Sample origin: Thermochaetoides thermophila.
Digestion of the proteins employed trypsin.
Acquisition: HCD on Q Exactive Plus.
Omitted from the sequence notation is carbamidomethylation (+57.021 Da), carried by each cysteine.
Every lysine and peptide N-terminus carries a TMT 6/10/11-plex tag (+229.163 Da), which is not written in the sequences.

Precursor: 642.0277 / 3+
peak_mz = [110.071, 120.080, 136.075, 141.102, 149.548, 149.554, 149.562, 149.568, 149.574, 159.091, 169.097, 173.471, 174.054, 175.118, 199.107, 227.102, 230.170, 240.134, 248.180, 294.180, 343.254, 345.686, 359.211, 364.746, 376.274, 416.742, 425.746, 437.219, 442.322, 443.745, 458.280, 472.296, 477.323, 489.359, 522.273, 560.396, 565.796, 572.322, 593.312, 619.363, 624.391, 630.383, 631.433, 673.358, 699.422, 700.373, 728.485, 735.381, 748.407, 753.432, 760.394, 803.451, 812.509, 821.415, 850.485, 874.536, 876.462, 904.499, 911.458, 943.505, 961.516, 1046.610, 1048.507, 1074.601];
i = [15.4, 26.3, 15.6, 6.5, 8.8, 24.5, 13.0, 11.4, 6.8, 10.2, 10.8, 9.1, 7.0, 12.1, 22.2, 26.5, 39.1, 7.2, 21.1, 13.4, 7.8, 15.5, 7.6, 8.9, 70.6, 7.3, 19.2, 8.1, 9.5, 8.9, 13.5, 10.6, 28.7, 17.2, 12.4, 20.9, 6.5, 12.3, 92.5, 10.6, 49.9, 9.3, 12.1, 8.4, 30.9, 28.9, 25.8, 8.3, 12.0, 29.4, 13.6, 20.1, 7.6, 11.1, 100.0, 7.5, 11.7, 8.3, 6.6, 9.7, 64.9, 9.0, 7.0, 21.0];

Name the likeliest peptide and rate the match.
EYAPITGLPEFTK [very likely]

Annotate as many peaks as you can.
- immonium F, 120.08
- immonium Y, 136.08
- int(AP-28), 141.10
- int(AP), 169.10
- int(PE-28), 199.11
- int(PE), 227.10
- cleaved tag, 230.17
- b1, 359.21
- y1, 376.27
- y5-18(2+), 416.74
- y5(2+), 425.75
- y2, 477.32
- b2, 522.27
- b3, 593.31
- y3, 624.39
- y4, 753.43
- b5, 803.45
- y5, 850.49
- b6, 904.50
- b7-18, 943.51
- b7, 961.52
- a8, 1046.61
- b8, 1074.60

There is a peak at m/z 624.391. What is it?
mz=624.391; ion=y3; description=the last 3 residues (FTK), charge 1+

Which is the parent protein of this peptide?
Aspartate aminotransferase (CTHT_0000600, G0RYU4, Chaetomium thermophilum), residues 88 to 100.

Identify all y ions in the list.
y1, y2, y3, y4 and y5.